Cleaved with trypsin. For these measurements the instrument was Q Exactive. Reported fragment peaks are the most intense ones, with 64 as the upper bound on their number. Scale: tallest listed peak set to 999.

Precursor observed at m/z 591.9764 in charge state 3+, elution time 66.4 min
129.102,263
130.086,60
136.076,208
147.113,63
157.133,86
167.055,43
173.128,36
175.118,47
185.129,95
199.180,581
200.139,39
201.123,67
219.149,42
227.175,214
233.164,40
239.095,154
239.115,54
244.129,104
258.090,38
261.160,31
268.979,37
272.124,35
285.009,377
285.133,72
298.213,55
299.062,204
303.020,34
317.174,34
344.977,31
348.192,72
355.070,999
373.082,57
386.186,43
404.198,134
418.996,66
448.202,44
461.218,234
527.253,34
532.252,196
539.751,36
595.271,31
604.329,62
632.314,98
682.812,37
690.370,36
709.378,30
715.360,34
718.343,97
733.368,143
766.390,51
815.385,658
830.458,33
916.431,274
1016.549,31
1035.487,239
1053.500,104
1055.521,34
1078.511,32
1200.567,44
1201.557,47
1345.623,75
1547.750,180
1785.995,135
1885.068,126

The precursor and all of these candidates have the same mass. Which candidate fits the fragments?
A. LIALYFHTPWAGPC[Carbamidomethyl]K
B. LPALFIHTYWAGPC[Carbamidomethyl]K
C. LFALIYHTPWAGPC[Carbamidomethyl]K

Result: A, LIALYFHTPWAGPC[Carbamidomethyl]K.

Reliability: 99%
Annotated peaks:
y7: 815.385
a2: 199.180
y8: 916.431
y1-H2O: 129.102
y9-H2O: 1035.487
y4: 461.218
b2: 227.175
imm. Y: 136.076
y5: 532.252
y13: 1547.750
y3: 404.198
y9: 1053.500
y6: 718.343
int IA: 185.129
int IA-CO: 157.133
y11-H2O: 1345.623
int ALY: 348.192
int FH: 285.133
y1: 147.113
y1-NH3: 130.086
b3: 298.213
int HT: 239.115
y10: 1200.567
y3-H2O: 386.186
int PC[Carbamidomethyl]: 258.090
y9^2+: 527.253